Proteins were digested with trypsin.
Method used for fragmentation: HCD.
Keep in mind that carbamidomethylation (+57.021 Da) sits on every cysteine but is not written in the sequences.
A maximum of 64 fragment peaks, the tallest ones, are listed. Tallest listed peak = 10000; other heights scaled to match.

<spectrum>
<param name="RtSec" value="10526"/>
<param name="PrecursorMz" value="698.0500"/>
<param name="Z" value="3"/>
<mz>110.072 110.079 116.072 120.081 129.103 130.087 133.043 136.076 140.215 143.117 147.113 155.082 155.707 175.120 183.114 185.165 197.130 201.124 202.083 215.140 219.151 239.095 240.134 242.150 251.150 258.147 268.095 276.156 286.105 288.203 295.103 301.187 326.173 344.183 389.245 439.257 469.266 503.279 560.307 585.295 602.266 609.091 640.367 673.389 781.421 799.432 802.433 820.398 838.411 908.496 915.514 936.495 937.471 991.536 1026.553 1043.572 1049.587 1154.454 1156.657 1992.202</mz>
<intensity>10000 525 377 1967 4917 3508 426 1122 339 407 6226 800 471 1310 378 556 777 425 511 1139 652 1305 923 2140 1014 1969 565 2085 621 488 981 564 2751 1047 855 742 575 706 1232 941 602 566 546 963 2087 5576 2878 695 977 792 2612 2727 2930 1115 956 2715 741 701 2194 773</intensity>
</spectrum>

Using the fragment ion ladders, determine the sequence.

The precursor ion (m/z 698.0500, charge 3+) has a neutral mass of 2091.128 Da.

y ladder from the C-terminus, baseline water + proton = 19.018:
y1 147.113: +128.095 = K
y2 276.156: +129.043 = E
y3 389.245: +113.089 = L/I
y4 503.279: +114.034 = N
y5 560.307: +57.028 = G
y6 673.389: +113.082 = L/I
y7 802.433: +129.044 = E
y8 915.514: +113.081 = L/I
y9 1043.572: +128.058 = Q
y10 1156.657: +113.085 = L/I
Delta (MH+ - last y): 935.48 = an unassigned stretch

Here is the b series, read from the N-terminus and starting from a proton (1.007):
b(n) 585.295: +584.288 = an unassigned stretch
b(n) 799.432: +214.137 = a mass that would fit L/I + T
b(n) 936.495: +137.063 = H
b(n) 1049.587: +113.092 = L/I

What the steps support is (584.288 Da)(214.137 Da)HLQLELGNLEK; they leave the rest open. L is written for L/I.

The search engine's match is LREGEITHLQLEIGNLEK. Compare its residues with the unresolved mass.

584.288: LREGE, 584.292 by calculation
214.137: IT, 214.132 by calculation
Its calculated mass is 2091.132 Da, and the precursor gives 2091.128.

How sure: 99%
Fragment matches: {"147.11": "y1", "276.16": "y2", "389.25": "y3", "503.28": "y4", "560.31": "y5", "673.39": "y6", "802.43": "y7", "915.51": "y8", "1043.57": "y9", "1156.66": "y10", "585.30": "b5", "799.43": "b7", "936.50": "b8", "1049.59": "b9", "129.10": "y1-H2O", "130.09": "y1-NH3", "258.15": "y2-H2O", "1026.55": "y9-NH3", "781.42": "b7-H2O", "908.50": "a8", "197.13": "IT-H2O internal", "215.14": "IT internal", "242.15": "LQ internal", "251.15": "HL internal", "326.17": "EIT-H2O internal", "344.18": "EIT internal", "110.07": "imm H"}